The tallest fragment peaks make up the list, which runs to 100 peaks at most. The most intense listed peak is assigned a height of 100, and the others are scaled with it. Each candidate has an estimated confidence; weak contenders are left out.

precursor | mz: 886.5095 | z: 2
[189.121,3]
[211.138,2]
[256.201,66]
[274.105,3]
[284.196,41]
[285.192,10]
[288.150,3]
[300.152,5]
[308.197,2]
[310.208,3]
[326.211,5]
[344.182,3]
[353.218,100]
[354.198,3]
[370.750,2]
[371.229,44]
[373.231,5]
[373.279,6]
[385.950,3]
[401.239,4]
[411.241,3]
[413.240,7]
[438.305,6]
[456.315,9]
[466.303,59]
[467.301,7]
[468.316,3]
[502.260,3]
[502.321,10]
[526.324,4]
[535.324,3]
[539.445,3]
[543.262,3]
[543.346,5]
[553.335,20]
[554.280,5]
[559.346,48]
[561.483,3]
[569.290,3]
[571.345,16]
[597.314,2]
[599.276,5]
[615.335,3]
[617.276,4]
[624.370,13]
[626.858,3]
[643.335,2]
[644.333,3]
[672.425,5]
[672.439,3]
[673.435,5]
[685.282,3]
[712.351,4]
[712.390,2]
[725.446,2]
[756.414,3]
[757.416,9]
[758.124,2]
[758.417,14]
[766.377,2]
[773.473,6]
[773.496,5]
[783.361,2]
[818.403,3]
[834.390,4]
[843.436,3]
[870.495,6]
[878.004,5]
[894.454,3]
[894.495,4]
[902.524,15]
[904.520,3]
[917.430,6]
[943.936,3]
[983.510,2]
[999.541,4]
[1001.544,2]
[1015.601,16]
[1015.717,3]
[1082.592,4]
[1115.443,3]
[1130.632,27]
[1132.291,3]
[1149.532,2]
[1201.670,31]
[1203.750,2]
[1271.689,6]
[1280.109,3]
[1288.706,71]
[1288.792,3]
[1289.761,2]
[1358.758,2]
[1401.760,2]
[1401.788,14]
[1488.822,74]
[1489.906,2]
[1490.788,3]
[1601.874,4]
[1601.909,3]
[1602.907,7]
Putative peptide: [+57.0215]-ILSISADIETIGEILK
P(correct): 0.90
Modified residues: carbamidomethylation on the N-terminus
Elemental formula: C79H138N18O27
Theoretical neutral mass: 1770.9979 Da
Precursor error: +3.7 ppm
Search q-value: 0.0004
Organism: Homo sapiens
Labelled peaks:
256.201  a2
274.105  SAD internal
284.196  b2
344.182  IET internal
353.218  b3-H2O
371.229  b3
373.279  y3
401.239  LSIS internal
413.240  IGEI internal
466.303  b4-H2O
502.321  y4
553.335  b5-H2O
559.346  y5
571.345  b5
624.370  b6-H2O
672.425  y6
757.416  b7
773.473  y7
870.495  b8
878.004  p-NH3++
902.524  y8
999.541  b9
1015.601  y9
1082.592  b10-H2O
1130.632  y10
1201.670  y11
1271.689  y12-NH3
1288.706  y12
1401.788  y13
1488.822  y14
1601.909  y15

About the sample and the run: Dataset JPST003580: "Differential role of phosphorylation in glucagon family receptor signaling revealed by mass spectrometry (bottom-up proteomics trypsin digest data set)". Sample source (organism): Homo sapiens. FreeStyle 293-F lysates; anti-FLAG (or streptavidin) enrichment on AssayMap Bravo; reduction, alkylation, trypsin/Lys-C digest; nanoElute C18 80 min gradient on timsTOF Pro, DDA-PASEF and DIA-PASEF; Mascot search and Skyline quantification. Proteins were digested with trypsin.